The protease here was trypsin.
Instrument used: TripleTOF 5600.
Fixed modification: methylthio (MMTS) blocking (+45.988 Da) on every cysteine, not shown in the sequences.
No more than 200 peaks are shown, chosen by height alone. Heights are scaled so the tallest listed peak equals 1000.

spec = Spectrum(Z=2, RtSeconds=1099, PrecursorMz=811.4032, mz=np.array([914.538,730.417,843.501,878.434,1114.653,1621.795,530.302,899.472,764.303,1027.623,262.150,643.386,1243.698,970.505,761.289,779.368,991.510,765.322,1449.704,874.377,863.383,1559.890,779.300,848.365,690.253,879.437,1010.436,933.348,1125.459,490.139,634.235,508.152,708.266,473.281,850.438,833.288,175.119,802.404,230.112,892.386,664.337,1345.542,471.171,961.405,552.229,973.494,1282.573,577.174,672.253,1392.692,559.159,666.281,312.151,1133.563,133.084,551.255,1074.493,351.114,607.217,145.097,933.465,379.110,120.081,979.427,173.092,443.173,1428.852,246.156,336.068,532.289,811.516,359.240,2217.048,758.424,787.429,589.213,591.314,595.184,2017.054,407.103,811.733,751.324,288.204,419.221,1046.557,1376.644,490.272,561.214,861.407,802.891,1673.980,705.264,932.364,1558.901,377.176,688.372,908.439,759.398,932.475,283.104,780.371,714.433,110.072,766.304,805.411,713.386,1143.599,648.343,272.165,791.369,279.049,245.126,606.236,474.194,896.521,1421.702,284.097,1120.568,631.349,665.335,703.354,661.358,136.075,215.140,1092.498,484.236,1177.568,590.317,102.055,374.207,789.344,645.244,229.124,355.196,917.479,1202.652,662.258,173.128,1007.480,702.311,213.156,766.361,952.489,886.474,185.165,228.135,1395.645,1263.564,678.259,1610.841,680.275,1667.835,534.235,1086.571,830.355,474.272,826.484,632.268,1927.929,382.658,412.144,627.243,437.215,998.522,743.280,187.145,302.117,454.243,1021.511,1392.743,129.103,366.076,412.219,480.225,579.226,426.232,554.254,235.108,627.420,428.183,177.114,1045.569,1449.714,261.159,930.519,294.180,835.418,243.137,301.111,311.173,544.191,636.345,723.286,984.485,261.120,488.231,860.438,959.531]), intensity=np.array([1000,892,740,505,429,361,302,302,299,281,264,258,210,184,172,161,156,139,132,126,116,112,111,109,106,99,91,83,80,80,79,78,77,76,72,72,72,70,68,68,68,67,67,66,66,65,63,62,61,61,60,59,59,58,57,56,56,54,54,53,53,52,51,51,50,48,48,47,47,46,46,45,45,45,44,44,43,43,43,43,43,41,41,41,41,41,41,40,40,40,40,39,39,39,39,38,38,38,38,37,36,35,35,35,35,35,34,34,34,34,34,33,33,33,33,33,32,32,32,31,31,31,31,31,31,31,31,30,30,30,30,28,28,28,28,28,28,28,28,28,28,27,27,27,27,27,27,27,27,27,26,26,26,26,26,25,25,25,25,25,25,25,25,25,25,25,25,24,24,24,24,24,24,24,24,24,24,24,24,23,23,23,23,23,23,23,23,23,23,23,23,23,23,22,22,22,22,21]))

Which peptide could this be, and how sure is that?
TAGCESLALSLGNLAR (99%)

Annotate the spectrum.
102.055 = imm E, 145.097 = a2, 173.092 = b2, 175.119 = y1, 228.135 = int NL, 230.112 = b3, 246.156 = y2, 336.068 = int GCE, 351.114 = a4, 359.240 = y3, 366.076 = int CES, 379.110 = b4, 407.103 = int AGCE, 473.281 = y4, 490.139 = b5-H2O, 508.152 = b5, 530.302 = y5, 577.174 = b6-H2O, 595.184 = b6, 643.386 = y6, 680.275 = a7, 690.253 = b7-H2O, 708.266 = b7, 713.386 = y7-NH3, 730.417 = y7, 761.289 = b8-H2O, 779.300 = b8, 802.404 = precursor-H2O²⁺, 802.891 = precursor-NH3²⁺, 843.501 = y8, 874.377 = b9-H2O, 892.386 = b9, 896.521 = y9-H2O, 914.538 = y9, 961.405 = b10-H2O, 979.427 = b10, 1027.623 = y10, 1074.493 = b11-H2O, 1092.498 = b11, 1114.653 = y11, 1243.698 = y12, 1263.564 = b13, 1376.644 = b14, 1392.692 = y13, 1449.704 = y14, 1621.795 = precursor

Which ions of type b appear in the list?
b2, b3, b4, b5, b6, b7, b8, b9, b10, b11, b13 and b14.